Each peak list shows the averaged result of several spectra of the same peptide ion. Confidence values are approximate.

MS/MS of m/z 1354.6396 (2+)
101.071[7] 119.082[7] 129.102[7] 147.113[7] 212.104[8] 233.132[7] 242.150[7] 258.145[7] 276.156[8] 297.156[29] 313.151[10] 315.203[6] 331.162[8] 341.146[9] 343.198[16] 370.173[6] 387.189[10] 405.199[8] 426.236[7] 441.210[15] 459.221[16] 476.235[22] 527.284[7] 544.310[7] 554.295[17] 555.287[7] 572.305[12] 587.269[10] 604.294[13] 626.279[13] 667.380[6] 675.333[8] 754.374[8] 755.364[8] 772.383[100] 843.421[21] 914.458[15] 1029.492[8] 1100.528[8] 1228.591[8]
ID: TQTGALIM(+15.99)IFDSADGAADAAPAQAEEK (high)
Mods: oxidation on M8 | Formula: C114H182N30O44S | Matched intensity: 90% | Source protein: Dihydrolipoyllysine-residue acetyltransferase component of pyruvate dehydrogenase complex (aceF, P06959) | Residues: 65-91 | Taxon: Escherichia coli | Stretches of unproven order: T1-T3, G4-A5, I7-D14, G15-A16
Annotation:
y(1): 147.113
y(2): 276.156
y(3): 405.199
y(4): 476.235
y(5): 604.294
y(6): 675.333
y(7): 772.383
y(8): 843.421
y(9): 914.458
y(10): 1029.492
y(11): 1100.528
y(13): 1228.591
b(3): 331.162
b(5): 459.221
b(6): 572.305
y(1)-H2O: 129.102
y(2)-H2O: 258.145
y(3)-H2O: 387.189
y(5)-NH3: 587.269
y(7)-H2O: 754.374
y(7)-NH3: 755.364
b(2)-H2O: 212.104
b(3)-H2O: 313.151
b(4)-H2O: 370.173
b(5)-H2O: 441.210
b(6)-H2O: 554.295
b(7)-H2O: 667.380
a(6): 544.310
internal GAL: 242.150
internal PAQ: 297.156
internal TGAL: 343.198
internal PAQAEE: 626.279
immonium Q: 101.071

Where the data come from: Taxonomy: Escherichia coli. Peptides were fragmented with HCD.